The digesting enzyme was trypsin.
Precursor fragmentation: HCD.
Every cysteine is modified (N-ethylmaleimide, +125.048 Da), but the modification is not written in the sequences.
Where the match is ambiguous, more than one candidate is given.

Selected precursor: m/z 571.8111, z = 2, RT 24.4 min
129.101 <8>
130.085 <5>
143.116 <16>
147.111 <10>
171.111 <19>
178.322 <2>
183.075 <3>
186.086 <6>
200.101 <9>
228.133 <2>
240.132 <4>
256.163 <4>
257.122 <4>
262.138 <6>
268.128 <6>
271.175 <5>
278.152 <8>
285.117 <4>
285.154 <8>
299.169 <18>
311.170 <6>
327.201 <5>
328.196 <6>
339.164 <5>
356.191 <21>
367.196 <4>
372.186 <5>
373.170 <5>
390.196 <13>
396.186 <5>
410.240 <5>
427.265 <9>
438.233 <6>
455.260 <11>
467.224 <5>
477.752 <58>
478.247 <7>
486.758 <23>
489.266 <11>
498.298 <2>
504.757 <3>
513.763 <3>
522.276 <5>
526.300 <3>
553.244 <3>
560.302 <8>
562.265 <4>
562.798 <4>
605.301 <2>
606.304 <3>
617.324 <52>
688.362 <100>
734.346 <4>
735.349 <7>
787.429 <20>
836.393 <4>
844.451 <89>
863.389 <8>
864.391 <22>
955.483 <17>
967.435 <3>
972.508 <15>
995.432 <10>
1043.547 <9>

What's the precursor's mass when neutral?
1141.608 Da, the result of (m/z minus 1.00728) times 2.

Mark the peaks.
y7 688.36, y9 844.45, y10-18^2+ 477.75, y6 617.32, y10^2+ 486.76, b4 356.19, y8 787.43, b2 171.11, b3 299.17, y10-17 955.48, a2 143.12, y10 972.51, y3 390.20, b5 455.26, y4 489.27, y1 147.11, y11 1043.55, internal-AQ 200.10, a5 427.27, internal-QGV 285.15, y5 560.30, y1-18 129.10, y10-17^2+ 478.25, y2 262.14, b5-17 438.23, a4 328.20, internal-QG 186.09, b4-17 339.16, y11^2+ 522.28, y3-17 373.17, y1-17 130.09, a3 271.18, y3-18 372.19, internal-AQG 257.12, b6 526.30, y11-17^2+ 513.76, internal-VQ 228.13

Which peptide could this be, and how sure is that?
VAQGVAGAVQDK (0.99)